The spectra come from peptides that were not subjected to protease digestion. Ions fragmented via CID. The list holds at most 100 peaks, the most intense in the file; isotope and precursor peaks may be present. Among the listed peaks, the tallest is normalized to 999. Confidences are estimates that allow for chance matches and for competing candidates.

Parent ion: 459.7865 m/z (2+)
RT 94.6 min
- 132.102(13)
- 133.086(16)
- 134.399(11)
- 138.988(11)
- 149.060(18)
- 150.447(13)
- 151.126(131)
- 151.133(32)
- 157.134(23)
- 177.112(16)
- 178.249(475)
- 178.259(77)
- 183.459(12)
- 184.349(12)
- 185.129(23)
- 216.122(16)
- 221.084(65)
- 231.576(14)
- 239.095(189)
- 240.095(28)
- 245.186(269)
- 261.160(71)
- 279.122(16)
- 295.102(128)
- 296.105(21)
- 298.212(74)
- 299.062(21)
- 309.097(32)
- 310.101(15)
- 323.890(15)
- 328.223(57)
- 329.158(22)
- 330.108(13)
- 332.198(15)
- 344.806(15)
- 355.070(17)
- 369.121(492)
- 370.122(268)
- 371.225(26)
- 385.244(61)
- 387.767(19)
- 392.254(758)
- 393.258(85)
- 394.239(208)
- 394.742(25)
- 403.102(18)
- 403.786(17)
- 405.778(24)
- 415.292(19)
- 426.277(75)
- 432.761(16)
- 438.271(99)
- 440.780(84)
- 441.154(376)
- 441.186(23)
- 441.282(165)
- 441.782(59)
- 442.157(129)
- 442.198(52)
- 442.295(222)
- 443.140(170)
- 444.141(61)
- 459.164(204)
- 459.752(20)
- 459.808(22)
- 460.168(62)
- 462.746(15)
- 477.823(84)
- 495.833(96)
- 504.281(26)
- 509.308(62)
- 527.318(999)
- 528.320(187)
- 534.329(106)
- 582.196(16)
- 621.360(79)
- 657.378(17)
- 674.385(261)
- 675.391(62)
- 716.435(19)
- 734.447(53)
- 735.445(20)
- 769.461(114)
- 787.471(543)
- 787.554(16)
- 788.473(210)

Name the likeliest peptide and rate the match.
ALLSAAFLL, probability 0.99

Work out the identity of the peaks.
- 527.32: b6
- 392.25: y3
- 787.47: b8
- 245.19: y2
- 674.39: b7
- 788.47: b8 iso1
- 528.32: b6 iso1
- 769.46: b8-18
- 534.33: y5
- 438.27: b5-18
- 393.26: y3 iso1
- 621.36: y6
- 298.21: b3
- 261.16: internal-FL
- 509.31: b6-18
- 675.39: b7 iso1
- 385.24: b4
- 734.45: y7
- 185.13: b2
- 157.13: a2
- 735.45: y7 iso1
- 716.44: y7-18
- 332.20: internal-AFL
- 132.10: y1

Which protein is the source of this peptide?
Thioredoxin-related transmembrane protein 2 (TMX2, Q9Y320), residues 30 to 38.

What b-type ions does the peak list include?
b2, b3, b4, b6, b7 and b8.

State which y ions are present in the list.
y1, y2, y3, y5, y6 and y7.

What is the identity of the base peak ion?
The ion at m/z 527.318 is b6, corresponding to the first 6 residues (ALLSAA), charge 1+.